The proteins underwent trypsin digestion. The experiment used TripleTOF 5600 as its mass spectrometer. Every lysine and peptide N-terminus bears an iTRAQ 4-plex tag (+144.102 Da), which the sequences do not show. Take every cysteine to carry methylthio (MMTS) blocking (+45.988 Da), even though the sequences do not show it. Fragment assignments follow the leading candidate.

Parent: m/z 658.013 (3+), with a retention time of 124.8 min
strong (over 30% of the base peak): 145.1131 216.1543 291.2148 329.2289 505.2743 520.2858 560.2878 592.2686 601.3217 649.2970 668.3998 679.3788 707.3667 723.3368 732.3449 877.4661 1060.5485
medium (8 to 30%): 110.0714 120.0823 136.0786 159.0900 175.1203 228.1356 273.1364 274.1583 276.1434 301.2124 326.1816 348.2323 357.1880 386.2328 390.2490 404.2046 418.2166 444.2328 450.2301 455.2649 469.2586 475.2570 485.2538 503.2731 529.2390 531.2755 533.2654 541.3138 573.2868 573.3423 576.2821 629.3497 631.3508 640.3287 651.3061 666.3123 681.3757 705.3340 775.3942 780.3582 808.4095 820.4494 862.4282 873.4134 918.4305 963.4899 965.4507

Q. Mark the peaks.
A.
y1 +R	175.1203
y5	541.3138
y7 +AY	775.3942
y8 +S	862.4282
y9 +T	963.4899
y10 +P	1060.5485
b2 +AI	329.2289
b5 +PIE	668.3998
y3-NH3	326.1816
imm. Y	136.0786

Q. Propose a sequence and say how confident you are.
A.
#1 AIPIEMIPTSAYPTPAR, probability 0.90